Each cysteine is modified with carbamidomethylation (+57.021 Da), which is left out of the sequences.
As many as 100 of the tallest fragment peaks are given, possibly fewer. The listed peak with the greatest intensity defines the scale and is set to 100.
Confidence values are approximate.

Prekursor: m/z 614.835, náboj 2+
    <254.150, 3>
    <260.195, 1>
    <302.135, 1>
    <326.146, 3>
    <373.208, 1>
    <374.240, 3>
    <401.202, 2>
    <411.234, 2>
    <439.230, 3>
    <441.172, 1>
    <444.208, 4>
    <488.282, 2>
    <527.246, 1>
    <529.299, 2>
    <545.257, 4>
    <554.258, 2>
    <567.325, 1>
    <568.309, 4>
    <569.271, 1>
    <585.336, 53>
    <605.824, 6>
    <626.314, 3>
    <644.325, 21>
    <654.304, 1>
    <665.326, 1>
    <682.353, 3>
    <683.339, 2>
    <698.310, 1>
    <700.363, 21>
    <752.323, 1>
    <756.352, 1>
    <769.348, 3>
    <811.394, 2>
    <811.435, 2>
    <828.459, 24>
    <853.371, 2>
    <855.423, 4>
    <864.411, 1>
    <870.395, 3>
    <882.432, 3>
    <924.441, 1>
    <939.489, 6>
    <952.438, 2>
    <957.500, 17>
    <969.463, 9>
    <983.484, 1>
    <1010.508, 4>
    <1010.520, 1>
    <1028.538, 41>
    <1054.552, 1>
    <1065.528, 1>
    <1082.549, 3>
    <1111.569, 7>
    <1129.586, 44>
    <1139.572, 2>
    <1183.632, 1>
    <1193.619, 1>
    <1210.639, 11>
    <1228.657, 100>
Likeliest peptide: VTAEKDPNNLK
Posterior probability: 99%
Modified residues: none
Formula: C52H89N15O19
Calculated mass: 1227.6459 Da
Share of listed intensity explained: 88%
Bonds covered: 10 of 10
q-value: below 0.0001
From protein: Glyceraldehyde-3-phosphate dehydrogenase (gap, A0A3M7L5I1)
Protein positions: 75-85
Species: Chryseobacterium nematophagum
Order not fixed by the main ion series: none
Peak annotations: 260.195 is y2 | 374.240 is y3 | 488.282 is y4 | 585.336 is y5 | 700.363 is y6 | 828.459 is y7 | 957.500 is y8 | 1028.538 is y9 | 1129.586 is y10 | 401.202 is b4 | 529.299 is b5 | 644.325 is b6 | 855.423 is b8 | 969.463 is b9 | 1082.549 is b10 | 568.309 is y5-NH3 | 682.353 is y6-H2O | 683.339 is y6-NH3 | 811.435 is y7-NH3 | 939.489 is y8-H2O | 1010.520 is y9-H2O | 1111.569 is y10-H2O | 254.150 is b3-H2O | 626.314 is b6-H2O | 952.438 is b9-NH3 | 1065.528 is b10-NH3 | 373.208 is a4 | 1054.552 is a10 | 605.824 is precursor-H2O²⁺ | 1228.657 is precursor | 302.135 is internal TAE | 326.146 is internal PNN | 439.230 is internal PNNL | 441.172 is internal DPNN | 444.208 is internal AEKD

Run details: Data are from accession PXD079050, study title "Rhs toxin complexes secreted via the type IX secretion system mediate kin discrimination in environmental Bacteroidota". The origin of the sample is Chryseobacterium nematophagum. Conditions of this sample: material: culture supernatant (secreted proteins); time: overnight culture; extract: TCA precipitation. The protein sample was treated with trypsin for digestion. Recorded on timsTOF HT.